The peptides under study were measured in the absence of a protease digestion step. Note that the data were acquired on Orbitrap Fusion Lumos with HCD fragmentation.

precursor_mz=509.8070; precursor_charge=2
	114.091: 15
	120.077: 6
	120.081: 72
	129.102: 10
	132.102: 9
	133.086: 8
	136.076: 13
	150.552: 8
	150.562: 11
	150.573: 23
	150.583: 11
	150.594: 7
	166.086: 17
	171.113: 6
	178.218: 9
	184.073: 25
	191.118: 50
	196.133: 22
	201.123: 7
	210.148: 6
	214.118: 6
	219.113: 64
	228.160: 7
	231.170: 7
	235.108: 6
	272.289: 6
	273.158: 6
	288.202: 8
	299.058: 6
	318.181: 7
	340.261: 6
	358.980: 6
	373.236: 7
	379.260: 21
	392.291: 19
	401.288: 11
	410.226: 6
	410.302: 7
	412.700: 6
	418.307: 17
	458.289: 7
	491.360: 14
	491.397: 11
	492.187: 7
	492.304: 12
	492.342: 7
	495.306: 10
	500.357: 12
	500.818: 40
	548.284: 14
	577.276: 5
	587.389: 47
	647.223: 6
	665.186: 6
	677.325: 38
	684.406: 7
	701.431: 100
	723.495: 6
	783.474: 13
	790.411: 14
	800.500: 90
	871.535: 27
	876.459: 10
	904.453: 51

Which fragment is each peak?
| m/z | ion |
|---|---|
| 132.102 | y(1) +L |
| 288.202 | y(2) +R |
| 401.288 | y(3) +L |
| 500.357 | y(4) +V |
| 587.389 | y(5) +S |
| 701.431 | y(6) +N |
| 800.500 | y(7) +V |
| 871.535 | y(8) +A |
| 219.113 | b(2) +FA |
| 318.181 | b(3) +V |
| 114.091 | y(1)-H2O |
| 684.406 | y(6)-NH3 |
| 783.474 | y(7)-NH3 |
| 191.118 | a(2) |
| 171.113 | int AV |
| 214.118 | int VN |
| 120.081 | imm. F |

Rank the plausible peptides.
FAVNSVLRL (confident)

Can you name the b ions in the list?
b2 and b3.

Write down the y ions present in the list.
y1, y2, y3, y4, y5, y6, y7 and y8.

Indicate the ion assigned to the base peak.
m/z 701.431 = y(6); the last 6 residues (NSVLRL), charge 1+.

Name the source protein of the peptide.
Zinc finger protein 25 (ZNF25, P17030), residues 379 to 387.